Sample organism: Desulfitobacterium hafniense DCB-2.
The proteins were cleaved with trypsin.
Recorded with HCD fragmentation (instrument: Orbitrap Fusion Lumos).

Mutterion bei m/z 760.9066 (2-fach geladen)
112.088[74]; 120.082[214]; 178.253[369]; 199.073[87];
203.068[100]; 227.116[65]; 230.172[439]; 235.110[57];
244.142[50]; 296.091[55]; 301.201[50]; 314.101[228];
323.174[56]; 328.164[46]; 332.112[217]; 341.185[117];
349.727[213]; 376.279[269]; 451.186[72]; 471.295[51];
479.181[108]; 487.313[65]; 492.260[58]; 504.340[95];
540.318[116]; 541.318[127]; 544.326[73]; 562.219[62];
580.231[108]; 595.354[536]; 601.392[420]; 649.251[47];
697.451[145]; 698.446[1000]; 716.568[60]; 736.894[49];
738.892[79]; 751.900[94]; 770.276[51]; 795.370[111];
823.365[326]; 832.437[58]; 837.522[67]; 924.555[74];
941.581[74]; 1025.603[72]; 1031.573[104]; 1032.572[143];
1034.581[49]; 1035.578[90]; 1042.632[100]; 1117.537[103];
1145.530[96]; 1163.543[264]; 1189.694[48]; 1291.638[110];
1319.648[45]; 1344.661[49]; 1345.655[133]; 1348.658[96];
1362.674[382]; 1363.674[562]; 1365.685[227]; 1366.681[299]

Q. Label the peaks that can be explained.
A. 376.279 (y1); 504.340 (y2); 601.392 (y3); 698.446 (y4); 941.581 (y6); 471.295 (y6(2+)); 1042.632 (y7); 1189.694 (y8); 595.354 (y8(2+)); 332.112 (b3); 479.181 (b4); 580.231 (b5); 823.365 (b7); 1145.530 (b10); 487.313 (y2-NH3); 837.522 (y5-NH3); 924.555 (y6-NH3); 1025.603 (y7-NH3); 199.073 (b2-H2O); 314.101 (b3-H2O); 562.219 (b5-H2O); 649.251 (b6-H2O); 451.186 (a4); 795.370 (a7); 1117.537 (a10); 751.900 (parent-H2O(2+)); 203.068 (internal SD); 244.142 (internal SR); 323.174 (internal PPQ); 492.260 (internal FTSR); 112.088 (Imm-R-NH3); 120.082 (Imm-F); 230.172 (intact tag)

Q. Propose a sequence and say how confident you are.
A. [+42.0106]-SSDFTSRPPQK[+229.1629] [99%]